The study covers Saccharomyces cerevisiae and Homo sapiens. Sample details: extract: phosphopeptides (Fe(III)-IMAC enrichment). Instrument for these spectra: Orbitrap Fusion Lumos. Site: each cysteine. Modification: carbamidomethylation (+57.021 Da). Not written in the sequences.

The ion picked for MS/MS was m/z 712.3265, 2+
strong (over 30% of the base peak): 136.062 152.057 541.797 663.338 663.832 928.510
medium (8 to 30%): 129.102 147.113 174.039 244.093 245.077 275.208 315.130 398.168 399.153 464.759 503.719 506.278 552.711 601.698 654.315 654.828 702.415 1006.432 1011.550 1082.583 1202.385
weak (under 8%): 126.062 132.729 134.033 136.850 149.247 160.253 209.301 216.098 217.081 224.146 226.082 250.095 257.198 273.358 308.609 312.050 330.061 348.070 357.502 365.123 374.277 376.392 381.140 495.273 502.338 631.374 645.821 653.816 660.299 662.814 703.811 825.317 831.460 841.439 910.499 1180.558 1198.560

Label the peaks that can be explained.
147.113 is y1+ +K, 275.208 is y2+ +K, 374.277 is y3+ +V, 502.338 is y4+ +Q, 631.374 is y5+ +E, 702.415 is y6+ +A, 831.460 is y7+ +E, 928.510 is y8+ +P, 464.759 is y8++, 1180.558 is y10+ +AT[Phospho], 244.093 is b2+ +NE, 315.130 is b3+ +A, 129.102 is y1-H2O+, 257.198 is y2-H2O+, 910.499 is y8-H2O+, 1011.550 is y9-H3PO4+, 506.278 is y9-H3PO4++, 1082.583 is y10-H3PO4+, 541.797 is y10-H3PO4++, 226.082 is b2-H2O+, 398.168 is b4-H3PO4+, 216.098 is a2+, 663.338 is parent-H3PO4++, 703.811 is parent-NH3++, 654.315 is internal-PEAEQV

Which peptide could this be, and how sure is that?
NEAT[Phospho]PEAEQVKK, confident

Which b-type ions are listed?
b2 and b3.

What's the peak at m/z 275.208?
The annotation at m/z 275.208 is y2+, which stands for the last 2 residues (KK), charge 1+.

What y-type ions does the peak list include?
y1, y2, y3, y4, y5, y6, y7, y8 and y10.